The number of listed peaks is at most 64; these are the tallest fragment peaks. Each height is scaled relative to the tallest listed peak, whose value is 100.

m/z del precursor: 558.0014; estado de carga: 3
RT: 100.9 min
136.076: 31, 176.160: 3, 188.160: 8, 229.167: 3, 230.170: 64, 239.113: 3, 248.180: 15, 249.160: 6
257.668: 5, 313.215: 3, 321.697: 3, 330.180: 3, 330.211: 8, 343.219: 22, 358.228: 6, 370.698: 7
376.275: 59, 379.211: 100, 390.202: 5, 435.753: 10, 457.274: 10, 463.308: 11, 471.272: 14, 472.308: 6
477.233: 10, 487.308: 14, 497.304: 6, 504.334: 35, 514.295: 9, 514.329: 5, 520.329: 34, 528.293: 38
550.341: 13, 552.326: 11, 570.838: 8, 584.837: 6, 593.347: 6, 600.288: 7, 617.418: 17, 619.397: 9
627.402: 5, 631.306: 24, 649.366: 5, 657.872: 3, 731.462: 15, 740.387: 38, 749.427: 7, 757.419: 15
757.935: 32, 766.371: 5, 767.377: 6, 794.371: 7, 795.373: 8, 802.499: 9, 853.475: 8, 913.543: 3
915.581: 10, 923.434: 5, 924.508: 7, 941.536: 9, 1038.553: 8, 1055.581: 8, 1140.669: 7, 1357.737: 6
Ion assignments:
| m/z | ion |
|---|---|
| 379.211 | b4++ |
| 230.170 | cleaved tag |
| 376.275 | y1 |
| 740.387 | b4-NH3 |
| 528.293 | b7++ |
| 504.334 | y2 |
| 617.418 | y3 |
| 731.462 | y4 |
| 757.419 | b4 |
| 487.308 | y2-NH3 |
| 471.272 | b6++ |
| 552.326 | parent-NH3+++ |
| 915.581 | y6 |
| 435.753 | b5++ |
| 802.499 | y5 |
| 941.536 | b6 |
| 570.838 | y8-H2O++ |
| 1038.553 | b7-NH3 |
| 853.475 | b5-NH3 |
| 1055.581 | b7 |
| 924.508 | b6-NH3 |
| 370.698 | b4-NH3++ |
| 358.228 | b1 |
| 584.837 | b8++ |
| 497.304 | b2-NH3 |
| 257.668 | b2++ |
| 514.329 | b2 |
| 913.543 | a6 |
| 321.697 | b3++ |
Assignment: [TMT6plex]-QRQDLANLQK[TMT6plex], near certain
Modified residues: a TMT 6/10/11-plex tag on the N-terminus and a TMT 6/10/11-plex tag on K10; Mass error: -0.6 ppm; Backbone bonds with an ion: 9 of 9; Protein: A-kinase anchor protein 13 (AKAP13, Q12802)

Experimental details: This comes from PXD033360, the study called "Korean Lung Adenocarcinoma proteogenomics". The sample material stems from Homo sapiens. Conditions of this sample: material: lung tissue; clinical group: never-smoker lung adenocarcinoma without EGFR or ALK alteration; extract: tryptic peptides, high-pH reversed-phase fraction, global proteome; fraction: 19. Digestion of the proteins employed trypsin. Instrument: Q Exactive (fragmentation by HCD).